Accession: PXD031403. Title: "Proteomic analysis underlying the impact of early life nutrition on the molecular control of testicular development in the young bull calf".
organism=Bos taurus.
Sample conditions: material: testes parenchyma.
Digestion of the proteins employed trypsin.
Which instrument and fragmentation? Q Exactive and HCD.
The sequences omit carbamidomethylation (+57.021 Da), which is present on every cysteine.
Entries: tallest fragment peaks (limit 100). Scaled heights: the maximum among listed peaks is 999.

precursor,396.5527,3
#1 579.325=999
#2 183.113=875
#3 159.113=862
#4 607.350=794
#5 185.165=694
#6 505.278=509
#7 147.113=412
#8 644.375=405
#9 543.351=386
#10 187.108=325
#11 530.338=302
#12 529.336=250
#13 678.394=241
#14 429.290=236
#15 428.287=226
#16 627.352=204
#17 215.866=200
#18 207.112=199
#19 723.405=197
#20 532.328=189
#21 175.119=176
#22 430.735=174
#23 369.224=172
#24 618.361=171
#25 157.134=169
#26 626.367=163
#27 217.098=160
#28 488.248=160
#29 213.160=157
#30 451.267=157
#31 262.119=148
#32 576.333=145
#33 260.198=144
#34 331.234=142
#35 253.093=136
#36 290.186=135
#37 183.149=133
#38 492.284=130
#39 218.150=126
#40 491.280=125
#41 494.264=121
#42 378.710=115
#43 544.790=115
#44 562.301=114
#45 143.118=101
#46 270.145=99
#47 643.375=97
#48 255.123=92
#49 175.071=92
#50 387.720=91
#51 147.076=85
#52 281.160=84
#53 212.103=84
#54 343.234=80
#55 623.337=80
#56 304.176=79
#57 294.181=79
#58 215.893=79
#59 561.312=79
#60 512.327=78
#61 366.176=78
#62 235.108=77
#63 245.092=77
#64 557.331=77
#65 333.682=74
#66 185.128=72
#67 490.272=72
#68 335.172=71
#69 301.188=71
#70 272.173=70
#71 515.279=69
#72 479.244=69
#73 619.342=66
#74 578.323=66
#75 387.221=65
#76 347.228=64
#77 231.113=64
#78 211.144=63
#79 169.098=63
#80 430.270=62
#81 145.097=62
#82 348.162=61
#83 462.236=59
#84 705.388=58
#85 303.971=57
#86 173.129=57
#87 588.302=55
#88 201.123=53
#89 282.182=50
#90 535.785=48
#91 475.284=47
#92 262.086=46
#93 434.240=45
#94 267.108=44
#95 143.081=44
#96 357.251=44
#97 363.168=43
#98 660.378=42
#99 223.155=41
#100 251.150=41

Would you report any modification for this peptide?
No reportable modification.

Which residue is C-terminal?
Lysine (K)

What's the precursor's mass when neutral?
Multiplying (m/z − 1.00728) by 3 gives a neutral mass of 1186.636 Da.

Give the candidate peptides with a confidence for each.
VIDHFTSQLK
Estimated confidence: very high, 99%

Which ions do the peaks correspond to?
y1 = 147.113, a2 = 185.165, b2 = 213.160, y2 = 260.198, y7^2 = 430.735, y4 = 475.284, y8-H2O^2 = 479.244, y8^2 = 488.248, y9-H2O^2 = 535.785, y9^2 = 544.790, y5 = 576.333, y6-H2O = 705.388, y6 = 723.405
Likely co-fragmented peptide: FNTPALK (2+), giving b2 = 262.119, y3 = 331.234, b3 = 363.168, y4 = 428.287, y5 = 529.336, y6 = 643.375